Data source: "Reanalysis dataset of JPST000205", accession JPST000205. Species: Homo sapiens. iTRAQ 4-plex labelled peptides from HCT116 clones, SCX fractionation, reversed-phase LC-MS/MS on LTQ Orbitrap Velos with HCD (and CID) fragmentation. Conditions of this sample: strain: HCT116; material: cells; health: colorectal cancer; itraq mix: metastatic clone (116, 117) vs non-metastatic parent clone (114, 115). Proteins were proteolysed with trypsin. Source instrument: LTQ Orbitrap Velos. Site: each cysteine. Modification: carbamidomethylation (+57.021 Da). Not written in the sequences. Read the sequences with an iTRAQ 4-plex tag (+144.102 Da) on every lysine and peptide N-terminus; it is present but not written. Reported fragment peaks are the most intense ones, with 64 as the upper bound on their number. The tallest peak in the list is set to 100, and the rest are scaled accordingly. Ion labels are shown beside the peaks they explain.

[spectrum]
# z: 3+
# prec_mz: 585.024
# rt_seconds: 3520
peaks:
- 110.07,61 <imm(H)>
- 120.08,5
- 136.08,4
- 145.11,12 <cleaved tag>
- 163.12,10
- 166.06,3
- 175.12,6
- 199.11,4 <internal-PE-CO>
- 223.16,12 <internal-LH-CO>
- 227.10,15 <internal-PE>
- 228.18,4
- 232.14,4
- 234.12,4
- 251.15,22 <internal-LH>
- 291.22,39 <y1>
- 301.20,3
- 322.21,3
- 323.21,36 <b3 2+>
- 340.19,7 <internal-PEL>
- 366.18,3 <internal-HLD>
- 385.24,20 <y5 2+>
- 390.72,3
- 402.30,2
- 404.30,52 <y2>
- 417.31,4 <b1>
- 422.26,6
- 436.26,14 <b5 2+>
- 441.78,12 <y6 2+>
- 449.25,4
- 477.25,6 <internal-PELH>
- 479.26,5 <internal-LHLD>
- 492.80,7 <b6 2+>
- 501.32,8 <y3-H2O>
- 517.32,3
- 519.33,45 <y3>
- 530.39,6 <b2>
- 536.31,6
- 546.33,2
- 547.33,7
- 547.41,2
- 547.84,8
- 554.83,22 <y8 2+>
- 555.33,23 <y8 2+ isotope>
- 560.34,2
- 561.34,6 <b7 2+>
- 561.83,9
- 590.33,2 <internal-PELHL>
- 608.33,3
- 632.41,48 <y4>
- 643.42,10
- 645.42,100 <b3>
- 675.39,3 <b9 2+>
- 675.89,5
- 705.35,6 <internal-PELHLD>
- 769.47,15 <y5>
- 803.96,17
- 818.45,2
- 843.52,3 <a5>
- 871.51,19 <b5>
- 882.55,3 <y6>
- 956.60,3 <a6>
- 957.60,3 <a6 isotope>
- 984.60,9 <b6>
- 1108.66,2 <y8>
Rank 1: KLDPELHLDIK
Confidence in the match: firm, 99%
Elemental formula: C72[13C]9H137N18[15N]3O21; Theoretical neutral mass: 1752.0511 Da; Share of listed intensity explained: 83%; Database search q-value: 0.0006; Species: Homo sapiens; Observed mass: 1752.050 Da